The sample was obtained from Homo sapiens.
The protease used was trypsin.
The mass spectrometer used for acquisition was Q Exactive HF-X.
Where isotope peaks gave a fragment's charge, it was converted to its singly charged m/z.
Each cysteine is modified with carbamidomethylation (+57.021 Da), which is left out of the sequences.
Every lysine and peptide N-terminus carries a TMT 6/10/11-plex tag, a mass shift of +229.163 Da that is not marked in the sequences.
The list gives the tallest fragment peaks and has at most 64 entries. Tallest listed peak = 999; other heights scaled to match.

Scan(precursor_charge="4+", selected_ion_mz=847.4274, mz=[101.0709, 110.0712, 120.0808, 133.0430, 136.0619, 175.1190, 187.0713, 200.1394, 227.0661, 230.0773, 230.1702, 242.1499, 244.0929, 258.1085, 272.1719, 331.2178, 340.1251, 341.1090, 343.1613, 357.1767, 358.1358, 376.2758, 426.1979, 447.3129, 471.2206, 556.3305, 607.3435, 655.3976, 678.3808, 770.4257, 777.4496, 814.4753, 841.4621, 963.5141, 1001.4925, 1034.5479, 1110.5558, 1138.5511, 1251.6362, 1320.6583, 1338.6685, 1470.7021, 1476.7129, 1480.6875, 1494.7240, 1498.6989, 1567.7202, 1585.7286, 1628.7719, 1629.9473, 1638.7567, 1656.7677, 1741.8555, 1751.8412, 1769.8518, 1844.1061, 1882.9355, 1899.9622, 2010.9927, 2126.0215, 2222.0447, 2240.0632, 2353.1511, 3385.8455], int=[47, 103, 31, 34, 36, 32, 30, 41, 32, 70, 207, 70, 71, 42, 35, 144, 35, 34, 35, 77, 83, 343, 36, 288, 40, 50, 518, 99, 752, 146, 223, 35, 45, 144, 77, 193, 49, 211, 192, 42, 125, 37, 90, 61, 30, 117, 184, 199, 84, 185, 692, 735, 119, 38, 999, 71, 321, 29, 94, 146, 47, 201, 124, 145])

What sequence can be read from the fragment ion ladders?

Charge 4+ and m/z 847.4274 put the neutral mass of the precursor at 3385.680 Da.

y ladder, read from the C-terminal end, beginning with water plus a proton (19.018):
y1 376.2758: +357.2580 = K(+229.16)
y2 447.3129: +71.0371 = A
y3 607.3435: +160.0306 = C(+57.02)
y4 678.3808: +71.0373 = A
y5 777.4496: +99.0688 = V
y? 963.5141: +186.0645 = possibly W, or A + D, or E + G
y? 1034.5479: +71.0338 = A
MH+ exceeds the last y ion by 2352.14, corresponding to an unresolved gap

For the b series, read from the N-terminus and start from a proton (1.007):
b1 331.2178: +330.2105 = T with the terminal +229.16
b? 556.3305: +225.1127 = possibly P + Q
b? 655.3976: +99.0671 = V
b? 770.4257: +115.0281 = a mass that would fit D
b? 841.4621: +71.0364 = A
b? 1001.4925: +160.0304 = C(+57.02)
b? 1138.5511: +137.0586 = H
b? 1251.6362: +113.0851 = L/I
b? 1338.6685: +87.0323 = S
b? 1498.6989: +160.0304 = C(+57.02)
b? 1585.7286: +87.0297 = S
b? 1656.7677: +71.0391 = A
b? 1769.8518: +113.0841 = L/I
b? 1882.9355: +113.0837 = L/I
b? 2010.9927: +128.0572 = Q
b? 2126.0215: +115.0288 = D
b? 2240.0632: +114.0417 = N
b? 2353.1511: +113.0879 = L/I

Partial sequence: T[225.1127]V[115.0281]ACHLSCSALLQDNLA[186.0645]VACAK. Any L could be I.

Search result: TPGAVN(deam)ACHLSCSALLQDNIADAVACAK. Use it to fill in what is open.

Gap 225.1127 -> PGA (225.111)
Gap 115.0281 -> N(deam) (115.027)
Gap 186.0645 -> DA (186.064)
Its calculated mass is 3385.683 Da, and the precursor gives 3385.680.

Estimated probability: 99%
Annotation: 101.07 Q immonium | 110.07 H immonium | 133.04 C(cam) immonium | 187.07 internal-N(deam)A | 230.08 internal-DN | 230.17 tag ion | 242.15 internal-LQ | 244.09 internal-QD | 258.11 internal-ADA | 331.22 b1 | 343.16 internal-DNI | 357.18 internal-LQD | 358.14 internal-QDN | 376.28 y1 | 447.31 y2 | 471.22 internal-LQDN | 556.33 b4 | 607.34 y3 | 655.40 b5 | 678.38 y4 | 770.43 b6 | 777.45 y5 | 841.46 b7 | 963.51 y7 | 1001.49 b8 | 1034.55 y8 | 1110.56 a9 | 1138.55 b9 | 1251.64 b10 | 1320.66 b11-H2O | 1338.67 b11 | 1470.70 b26²⁺ | 1480.69 b12-H2O | 1498.70 b12 | 1567.72 b13-H2O | 1585.73 b13 | 1628.77 a14 | 1638.76 b14-H2O | 1656.77 b14 | 1741.86 a15 | 1751.84 b15-H2O | 1769.85 b15 | 1882.94 b16 | 2010.99 b17 | 2126.02 b18 | 2222.04 b19-H2O | 2240.06 b19 | 2353.15 b20